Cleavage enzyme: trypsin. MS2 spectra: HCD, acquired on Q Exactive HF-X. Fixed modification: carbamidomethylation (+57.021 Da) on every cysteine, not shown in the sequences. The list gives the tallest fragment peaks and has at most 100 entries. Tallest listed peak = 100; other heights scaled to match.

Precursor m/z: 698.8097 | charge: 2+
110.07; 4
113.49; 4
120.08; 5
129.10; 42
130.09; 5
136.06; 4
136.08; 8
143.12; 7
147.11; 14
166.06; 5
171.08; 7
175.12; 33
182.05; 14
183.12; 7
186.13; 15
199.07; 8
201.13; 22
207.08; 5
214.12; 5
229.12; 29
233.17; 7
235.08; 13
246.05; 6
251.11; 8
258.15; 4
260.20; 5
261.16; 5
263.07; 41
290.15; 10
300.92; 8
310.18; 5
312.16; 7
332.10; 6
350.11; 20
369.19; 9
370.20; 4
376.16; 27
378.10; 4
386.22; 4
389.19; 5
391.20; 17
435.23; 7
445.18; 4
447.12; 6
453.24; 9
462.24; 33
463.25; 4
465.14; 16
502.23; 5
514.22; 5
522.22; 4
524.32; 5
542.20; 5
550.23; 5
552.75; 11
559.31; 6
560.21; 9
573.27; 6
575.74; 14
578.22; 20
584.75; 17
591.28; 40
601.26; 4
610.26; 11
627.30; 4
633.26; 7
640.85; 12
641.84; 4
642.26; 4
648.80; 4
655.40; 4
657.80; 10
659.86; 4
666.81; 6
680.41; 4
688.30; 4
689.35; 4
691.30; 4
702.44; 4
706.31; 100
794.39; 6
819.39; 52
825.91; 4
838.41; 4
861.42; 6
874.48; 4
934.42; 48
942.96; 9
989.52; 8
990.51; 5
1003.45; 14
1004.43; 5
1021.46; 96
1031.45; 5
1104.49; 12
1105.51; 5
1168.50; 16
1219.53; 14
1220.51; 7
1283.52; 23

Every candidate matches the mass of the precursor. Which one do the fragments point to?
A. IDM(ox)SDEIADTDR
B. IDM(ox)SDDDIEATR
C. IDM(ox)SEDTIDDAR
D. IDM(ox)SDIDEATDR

Answer: D

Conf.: confident, 99%
Annotated peaks: y1 (175.12), y2 (290.15), y3 (391.20), y4 (462.24), y5 (591.28), y6 (706.31), y7 (819.39), y8 (934.42), y9 (1021.46), y10 (1168.50), y10++ (584.75), y11 (1283.52), y11++ (642.26), b2 (229.12), b3 (376.16), b5 (578.22), y5-H2O (573.27), y6-H2O (688.30), y9-H2O (1003.45), y9-NH3 (1004.43), y9-H2O++ (502.23), y10-CH4SO++ (552.75), y10-H2O++ (575.74), y11-CH4SO (1219.53), y11-CH4SO++ (610.26), y11-H2O++ (633.26), b3-CH4SO (312.16), b5-H2O (560.21), a2 (201.13), a5 (550.23), prec-CH4SO++ (666.81), internal-M(ox)S-CO (207.08), internal-M(ox)S (235.08), internal-DM(ox) (263.07), internal-DM(ox)S-H2O (332.10), internal-DM(ox)S (350.11), internal-DM(ox)SD (465.14)